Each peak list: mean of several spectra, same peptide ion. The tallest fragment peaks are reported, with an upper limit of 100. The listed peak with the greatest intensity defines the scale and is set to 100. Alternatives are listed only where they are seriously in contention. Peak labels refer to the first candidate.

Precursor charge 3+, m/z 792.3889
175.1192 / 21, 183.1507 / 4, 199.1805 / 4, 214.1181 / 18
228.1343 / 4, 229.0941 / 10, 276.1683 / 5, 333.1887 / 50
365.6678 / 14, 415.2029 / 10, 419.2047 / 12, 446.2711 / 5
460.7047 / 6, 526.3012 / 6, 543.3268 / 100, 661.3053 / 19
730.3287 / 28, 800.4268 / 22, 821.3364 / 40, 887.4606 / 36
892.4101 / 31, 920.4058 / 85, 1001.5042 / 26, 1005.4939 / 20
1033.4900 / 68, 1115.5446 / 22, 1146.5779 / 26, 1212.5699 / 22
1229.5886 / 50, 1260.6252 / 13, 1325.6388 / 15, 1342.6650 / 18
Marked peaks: y1 at 175.1192 | int(LN) at 228.1343 | int(NN) at 229.0941 | y2 at 276.1683 | y3 at 333.1887 | b3 at 419.2047 | y4 at 446.2711 | b8^2 at 460.7047 | y5-NH3 at 526.3012 | y5 at 543.3268 | b6 at 661.3053 | y7 at 800.4268 | b7 at 821.3364 | y8 at 887.4606 | a8 at 892.4101 | b8 at 920.4058 | y9 at 1001.5042 | a9 at 1005.4939 | b9 at 1033.4900 | y10 at 1115.5446 | b10 at 1146.5779 | y11-NH3 at 1212.5699 | y11 at 1229.5886 | b11 at 1260.6252 | y12-NH3 at 1325.6388 | y12 at 1342.6650
Peptide: RFDGNAC(cam)VLLNNNSEQPIGTR (confidence 0.99)
Mods: carbamidomethylation on C7 | Calculated mass: 2374.1448 Da | Bond coverage: 15 of 20 | Source protein: Large ribosomal subunit protein uL14 (rplN, P0ADY3) | Species: Escherichia coli | Residues the ladder does not order: R1-D3, G4-A6, E15-Q16

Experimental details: The sample comes from Escherichia coli. Fragmentation technique: HCD.